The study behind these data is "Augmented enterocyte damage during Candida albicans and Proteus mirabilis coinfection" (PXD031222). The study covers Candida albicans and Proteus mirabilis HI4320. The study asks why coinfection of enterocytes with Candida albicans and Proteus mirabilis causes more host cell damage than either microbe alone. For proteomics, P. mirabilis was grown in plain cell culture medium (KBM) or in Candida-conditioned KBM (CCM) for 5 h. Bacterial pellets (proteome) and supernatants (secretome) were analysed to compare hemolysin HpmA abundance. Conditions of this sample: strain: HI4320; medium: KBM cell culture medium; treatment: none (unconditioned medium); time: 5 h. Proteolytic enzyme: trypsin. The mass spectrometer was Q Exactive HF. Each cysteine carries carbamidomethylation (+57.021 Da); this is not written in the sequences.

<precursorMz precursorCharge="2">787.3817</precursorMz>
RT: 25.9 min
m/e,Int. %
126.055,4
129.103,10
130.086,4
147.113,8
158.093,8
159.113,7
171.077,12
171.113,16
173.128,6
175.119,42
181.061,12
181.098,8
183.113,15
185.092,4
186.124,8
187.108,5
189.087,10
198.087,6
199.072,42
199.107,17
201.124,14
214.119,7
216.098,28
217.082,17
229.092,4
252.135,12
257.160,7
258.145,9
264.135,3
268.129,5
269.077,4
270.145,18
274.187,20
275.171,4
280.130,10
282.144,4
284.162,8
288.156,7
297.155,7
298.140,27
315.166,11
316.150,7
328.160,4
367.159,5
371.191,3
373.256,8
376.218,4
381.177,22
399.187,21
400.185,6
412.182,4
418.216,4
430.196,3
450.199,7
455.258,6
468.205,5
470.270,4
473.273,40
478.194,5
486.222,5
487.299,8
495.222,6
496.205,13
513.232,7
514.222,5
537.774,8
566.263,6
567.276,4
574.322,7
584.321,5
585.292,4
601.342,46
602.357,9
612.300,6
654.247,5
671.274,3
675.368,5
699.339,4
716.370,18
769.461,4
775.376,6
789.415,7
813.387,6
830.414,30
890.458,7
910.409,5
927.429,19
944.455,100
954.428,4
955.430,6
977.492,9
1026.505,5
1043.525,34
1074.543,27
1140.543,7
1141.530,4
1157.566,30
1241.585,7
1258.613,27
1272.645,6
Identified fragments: 175.119 y1 +R, 274.187 y2 +V, 373.256 y3 +V, 487.299 y4 +N, 601.342 y5 +N, 716.370 y6 +D, 830.414 y7 +N, 944.455 y8 +N, 1043.525 y9 +V, 1157.566 y10 +N, 1258.613 y11 +T, 217.082 b2 +ES, 316.150 b3 +V, 158.093 y1-NH3, 257.160 y2-NH3, 470.270 y4-NH3, 584.321 y5-NH3, 699.339 y6-NH3, 813.387 y7-NH3, 927.429 y8-NH3, 1026.505 y9-NH3, 1140.543 y10-NH3, 1241.585 y11-NH3, 199.072 b2-H2O, 298.140 b3-H2O, 399.187 b4-H2O, 513.232 b5-H2O, 612.300 b6-H2O, 189.087 a2, 288.156 a3, 159.113 SV-CO internal, 173.128 VT-CO internal, 183.113 VT-H2O internal, 186.124 NV-CO internal, 187.108 SV internal, 198.087 TN-H2O internal, 201.124 VT internal, 214.119 NV internal, 216.098 TN internal, 229.092 NN internal, 297.155 VTN-H2O internal, 315.166 VTN internal, 328.160 NVN internal
Sequence: ESVTNVNNDNNVVR, confident, 99%
Modifications: none
Chemical formula: C62H104N22O26
Monoisotopic mass: 1572.7492 Da
Error: -0.2 ppm
Bonds covered: 12 of 13
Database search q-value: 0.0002
Protein: Exported protein (PMI1603, B4EYB7)
Protein positions: 28-41
Organism: Proteus mirabilis
Measured neutral mass: 1572.749 Da
Order not fixed by the main ion series: E1-S2